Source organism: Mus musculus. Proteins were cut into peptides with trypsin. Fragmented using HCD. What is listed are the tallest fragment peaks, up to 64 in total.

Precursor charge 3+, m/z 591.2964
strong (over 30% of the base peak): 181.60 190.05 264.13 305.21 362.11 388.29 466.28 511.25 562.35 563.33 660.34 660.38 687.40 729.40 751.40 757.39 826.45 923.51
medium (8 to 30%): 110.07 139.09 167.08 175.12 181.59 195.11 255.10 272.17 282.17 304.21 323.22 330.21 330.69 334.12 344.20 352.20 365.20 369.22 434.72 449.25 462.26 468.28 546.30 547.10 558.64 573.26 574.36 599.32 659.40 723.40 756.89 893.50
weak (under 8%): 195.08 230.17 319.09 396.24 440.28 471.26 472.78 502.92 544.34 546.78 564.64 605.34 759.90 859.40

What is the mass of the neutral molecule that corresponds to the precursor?
Take the m/z, subtract 1.00728, multiply what remains by 3, and you get 1770.867 Da.

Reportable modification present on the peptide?
Yes, record acetylation on the N-terminus, oxidation on M1, a TMTpro tag on K3 and phosphorylation on S6.

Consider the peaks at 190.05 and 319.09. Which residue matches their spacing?
The difference is 129.04, which corresponds to glutamate (E), residue mass 129.04.

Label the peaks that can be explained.
175.12 is y1+, 190.05 is b1+, 195.11 is internal-PP, 255.10 is b2-CH4SO+, 272.17 is y2+, 282.17 is y5++, 305.21 is cleaved tag, 319.09 is b2+, 330.69 is y6++, 352.20 is y3-NH3+, 362.11 is internal-PPS(+79.97), 365.20 is y7-H3PO4++, 369.22 is y3+, 449.25 is y4-NH3+, 462.26 is y9-H3PO4++, 466.28 is y4+, 511.25 is y9++, 544.34 is internal-EK(+304.21)-H2O, 546.30 is y5-NH3+, 558.64 is parent-H3PO4+++, 562.35 is internal-EK(+304.21), 563.33 is y5+, 659.40 is internal-EK(+304.21)P, 660.38 is y6+, 687.40 is b3-CH4SO+, 723.40 is a3+, 729.40 is y7-H3PO4+, 751.40 is b3+, 826.45 is y8-H3PO4+, 923.51 is y9-H3PO4+

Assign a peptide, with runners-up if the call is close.
(+42.01)-M(+15.99)EK(+304.21)PPS(+79.97)PPPPPR 0.99